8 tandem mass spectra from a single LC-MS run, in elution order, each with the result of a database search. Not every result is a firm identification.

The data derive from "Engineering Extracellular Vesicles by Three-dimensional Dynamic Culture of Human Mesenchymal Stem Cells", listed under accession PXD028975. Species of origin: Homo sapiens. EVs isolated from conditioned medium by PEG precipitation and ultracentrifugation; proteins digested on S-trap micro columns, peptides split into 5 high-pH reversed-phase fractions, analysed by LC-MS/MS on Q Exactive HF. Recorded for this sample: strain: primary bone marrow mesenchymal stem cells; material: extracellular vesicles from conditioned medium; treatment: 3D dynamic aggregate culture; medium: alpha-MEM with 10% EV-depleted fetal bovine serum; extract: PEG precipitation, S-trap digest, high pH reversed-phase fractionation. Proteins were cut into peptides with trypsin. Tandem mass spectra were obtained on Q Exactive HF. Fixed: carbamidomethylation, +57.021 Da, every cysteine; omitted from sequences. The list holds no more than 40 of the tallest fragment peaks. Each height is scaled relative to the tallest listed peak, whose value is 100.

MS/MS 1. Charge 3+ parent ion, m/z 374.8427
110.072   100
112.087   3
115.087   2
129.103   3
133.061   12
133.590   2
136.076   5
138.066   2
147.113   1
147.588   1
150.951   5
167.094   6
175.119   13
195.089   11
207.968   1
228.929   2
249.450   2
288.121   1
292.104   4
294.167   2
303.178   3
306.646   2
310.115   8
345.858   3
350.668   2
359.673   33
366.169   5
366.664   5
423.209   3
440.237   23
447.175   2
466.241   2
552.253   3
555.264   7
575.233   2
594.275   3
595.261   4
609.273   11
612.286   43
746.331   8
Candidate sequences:
#1 RHEEGHMLN: moderate, 80%
#2 anything else: very low, 20%
Interpreted peaks: imm H 110.072, y1 133.061, b5 609.273, int(GH) 195.089, b6 746.331, int(GH-CO) 167.094, b3 423.209, b4 552.253, imm R-NH3 112.087, b2 294.167, b2^2 147.588

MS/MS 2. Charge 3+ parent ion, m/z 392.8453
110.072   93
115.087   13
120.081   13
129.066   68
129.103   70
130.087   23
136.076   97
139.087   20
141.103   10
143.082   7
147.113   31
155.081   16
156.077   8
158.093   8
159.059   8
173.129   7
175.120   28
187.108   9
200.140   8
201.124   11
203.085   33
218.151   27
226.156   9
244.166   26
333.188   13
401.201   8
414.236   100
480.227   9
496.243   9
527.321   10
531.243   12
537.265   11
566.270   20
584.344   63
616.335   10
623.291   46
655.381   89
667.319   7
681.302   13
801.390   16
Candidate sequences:
#1 MM[+15.9949]PPAHYDAK: very low, 30%
#2 M[+15.9949]MPPAHYDAK: very low, 25%
#3 MMP[+15.9949]PAHYDAK: very low, 20%
#4 anything else: very low, 25%
Positional isomers that this scan does not fully resolve.
Interpreted peaks, taking the likeliest candidate: imm Y 136.076, imm H 110.072, y1-H2O 129.103, y1 147.113, y2 218.151, y1-NH3 130.087, y7 801.390, int(PPAHYD) 681.302, y2-NH3 201.124, y4 496.243, b5-CH4SO 480.227, y7^2 401.201, y2-H2O 200.140

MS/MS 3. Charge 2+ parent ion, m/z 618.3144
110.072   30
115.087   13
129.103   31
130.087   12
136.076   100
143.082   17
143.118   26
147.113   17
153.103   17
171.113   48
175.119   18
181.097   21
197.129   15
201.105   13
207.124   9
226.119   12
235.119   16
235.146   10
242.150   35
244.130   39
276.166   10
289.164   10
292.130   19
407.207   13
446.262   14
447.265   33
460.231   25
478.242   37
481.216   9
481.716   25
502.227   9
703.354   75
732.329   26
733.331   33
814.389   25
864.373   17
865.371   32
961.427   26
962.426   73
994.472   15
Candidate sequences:
#1 AAVYQPQPHPQ: very high, 99%
Precursor mass error: +3.9 ppm
From protein: Fibronectin (FN1, P02751)
Interpreted peaks: imm Y 136.076, y6 703.354, y2 244.130, y4 478.242, b3 242.150, imm H 110.072, y7-NH3 814.389, y4-H2O 460.231, b2 143.082, y8 994.472, a2 115.087, y2-H2O 226.119

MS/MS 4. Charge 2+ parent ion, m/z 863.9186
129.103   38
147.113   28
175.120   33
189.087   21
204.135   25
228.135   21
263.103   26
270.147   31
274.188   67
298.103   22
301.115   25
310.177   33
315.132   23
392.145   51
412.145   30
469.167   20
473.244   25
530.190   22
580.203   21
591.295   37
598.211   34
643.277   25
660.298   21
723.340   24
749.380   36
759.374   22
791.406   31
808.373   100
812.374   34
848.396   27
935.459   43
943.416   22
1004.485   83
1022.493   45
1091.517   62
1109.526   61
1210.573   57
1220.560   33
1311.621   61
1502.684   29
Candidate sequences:
#1 TSVQTTSSGSGPFTDVR: very high, 99%
Precursor mass error: +3.3 ppm
From protein: Fibronectin (FN1, P02751)
Interpreted peaks: y10-H2O 1004.485, y2 274.188, y11-H2O 1091.517, y11 1109.526, y13 1311.621, y12 1210.573, y10 1022.493, y9 935.459, y1 175.120, b3-H2O 270.147, y7 791.406, b2 189.087, int(VQ) 228.135

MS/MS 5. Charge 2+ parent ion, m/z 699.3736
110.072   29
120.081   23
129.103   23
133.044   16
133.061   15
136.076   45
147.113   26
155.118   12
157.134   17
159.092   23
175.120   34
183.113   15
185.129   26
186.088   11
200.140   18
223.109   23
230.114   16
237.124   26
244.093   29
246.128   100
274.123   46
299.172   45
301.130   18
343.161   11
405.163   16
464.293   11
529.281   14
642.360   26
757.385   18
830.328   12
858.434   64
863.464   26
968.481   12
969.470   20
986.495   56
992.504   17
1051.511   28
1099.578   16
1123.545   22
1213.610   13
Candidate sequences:
#1 IANLQTDLSD[-18.0106]GLR: moderate, 70%
#2 IANLQTDLS[-18.0106]DGLR: very low, 15%
#3 anything else: very low, 15%
Positional isomers that this scan does not fully resolve.
From protein: Filamin-A (FLNA, P21333)
Interpreted peaks, taking the likeliest candidate: y8 858.434, y9 986.495, b3 299.172, y1 175.120, b2 185.129, y6 642.360, y9-NH3 969.470, y7 757.385, a2 157.134, y10 1099.578, y11 1213.610, y9-H2O 968.481

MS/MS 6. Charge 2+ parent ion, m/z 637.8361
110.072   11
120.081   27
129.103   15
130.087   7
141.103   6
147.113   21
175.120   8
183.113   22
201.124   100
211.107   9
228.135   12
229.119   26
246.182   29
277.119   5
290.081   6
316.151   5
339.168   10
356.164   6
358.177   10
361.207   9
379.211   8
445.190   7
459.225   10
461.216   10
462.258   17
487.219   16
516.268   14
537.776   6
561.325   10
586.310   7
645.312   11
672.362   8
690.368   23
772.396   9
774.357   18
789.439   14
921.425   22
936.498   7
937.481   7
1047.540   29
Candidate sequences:
#1 D[-18.0106]LQFVEVTDVK: high, 85%
#2 anything else: very low, 15%
Precursor mass error: +1.7 ppm
From protein: Fibronectin (FN1, P02751)
Interpreted peaks: int(VT) 201.124, y9-NH3 1047.540, y2 246.182, imm F 120.081, int(VE) 229.119, y6 690.368, a2 183.113, y1 147.113, y4 462.258, y1-H2O 129.103, y7 789.439, b3 339.168, y5 561.325, y7-NH3 772.396, b2 211.107, y3 361.207, y6-H2O 672.362, y1-NH3 130.087, int(EVTD) 445.190, y8 936.498, int(VTD) 316.151

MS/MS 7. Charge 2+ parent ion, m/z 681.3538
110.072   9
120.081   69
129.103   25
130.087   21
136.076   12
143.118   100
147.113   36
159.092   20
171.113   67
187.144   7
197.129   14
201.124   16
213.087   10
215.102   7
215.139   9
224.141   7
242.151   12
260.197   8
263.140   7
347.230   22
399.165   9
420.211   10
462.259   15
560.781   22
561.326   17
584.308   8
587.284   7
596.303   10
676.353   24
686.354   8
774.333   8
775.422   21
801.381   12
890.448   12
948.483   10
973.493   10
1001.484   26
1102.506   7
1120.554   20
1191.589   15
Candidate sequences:
#1 GLAFT[-18.0106]DVDVDSIK: high, 85%
#2 anything else: very low, 15%
Precursor mass error: +4.1 ppm
From protein: Fibronectin (FN1, P02751)
Interpreted peaks: a2 143.118, imm F 120.081, b2 171.113, y1 147.113, y1-H2O 129.103, y6 676.353, y10^2 560.781, y3 347.230, y1-NH3 130.087, y7 775.422, y10 1120.554, y5 561.326, int(SI) 201.124, y4 462.259, y11 1191.589, b8 801.381, b3 242.151, y8 890.448, y9 973.493, y11^2 596.303, b7 686.354, y2 260.197, int(DV) 215.102, b6 587.284, b3-H2O 224.141, b11 1102.506

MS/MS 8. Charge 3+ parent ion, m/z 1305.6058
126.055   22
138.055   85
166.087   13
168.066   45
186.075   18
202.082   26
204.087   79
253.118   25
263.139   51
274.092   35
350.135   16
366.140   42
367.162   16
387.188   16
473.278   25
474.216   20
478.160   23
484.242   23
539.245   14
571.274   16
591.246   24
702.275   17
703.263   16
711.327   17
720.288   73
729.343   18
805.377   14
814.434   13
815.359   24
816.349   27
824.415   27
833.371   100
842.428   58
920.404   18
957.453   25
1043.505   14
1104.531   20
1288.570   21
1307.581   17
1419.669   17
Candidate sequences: unidentified